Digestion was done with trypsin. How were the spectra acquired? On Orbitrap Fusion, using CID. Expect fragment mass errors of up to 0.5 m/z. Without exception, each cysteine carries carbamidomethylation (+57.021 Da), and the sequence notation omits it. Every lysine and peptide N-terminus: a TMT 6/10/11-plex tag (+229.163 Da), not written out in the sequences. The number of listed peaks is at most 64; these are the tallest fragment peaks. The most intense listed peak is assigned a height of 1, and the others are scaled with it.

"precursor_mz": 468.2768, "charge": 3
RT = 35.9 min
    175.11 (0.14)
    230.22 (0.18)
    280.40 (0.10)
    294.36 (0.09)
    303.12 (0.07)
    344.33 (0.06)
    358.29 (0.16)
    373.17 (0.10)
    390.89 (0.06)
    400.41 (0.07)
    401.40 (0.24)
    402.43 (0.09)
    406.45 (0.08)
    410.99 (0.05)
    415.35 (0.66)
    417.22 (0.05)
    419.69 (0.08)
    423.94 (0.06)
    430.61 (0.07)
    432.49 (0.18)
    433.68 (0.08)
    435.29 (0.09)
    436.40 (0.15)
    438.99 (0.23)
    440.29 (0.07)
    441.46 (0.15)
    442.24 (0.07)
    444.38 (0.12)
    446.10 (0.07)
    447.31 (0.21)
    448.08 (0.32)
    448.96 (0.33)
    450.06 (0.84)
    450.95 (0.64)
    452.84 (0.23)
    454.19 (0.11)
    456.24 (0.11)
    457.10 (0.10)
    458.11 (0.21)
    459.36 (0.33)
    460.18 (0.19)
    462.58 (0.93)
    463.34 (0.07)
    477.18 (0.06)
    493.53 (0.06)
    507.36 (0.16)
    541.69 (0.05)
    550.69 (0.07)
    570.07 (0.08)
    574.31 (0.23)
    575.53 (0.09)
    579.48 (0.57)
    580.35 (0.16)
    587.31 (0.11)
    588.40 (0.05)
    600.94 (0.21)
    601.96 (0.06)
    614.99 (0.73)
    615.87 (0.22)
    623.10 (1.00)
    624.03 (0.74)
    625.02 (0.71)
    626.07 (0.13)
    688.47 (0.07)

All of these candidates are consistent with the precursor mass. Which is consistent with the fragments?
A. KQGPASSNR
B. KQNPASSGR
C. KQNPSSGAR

C, which is KQNPSSGAR. How many b and y ions match? 9 for A, 12 for B and 15 for C.

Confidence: 99%
Annotated peaks:
| m/z | ion |
|---|---|
| 175.11 | y(1) |
| 303.12 | y(3) |
| 477.18 | y(5) |
| 574.31 | y(6) |
| 688.47 | y(7) |
| 587.31 | b(1) |
| 294.36 | b(1)(2+) |
| 358.29 | b(2)(2+) |
| 415.35 | b(3)(2+) |
| 507.36 | b(5)(2+) |
| 579.48 | b(7)(2+) |
| 614.99 | b(8)(2+) |
| 462.58 | p-H2O(3+) |
| 588.40 | b(1) isotope |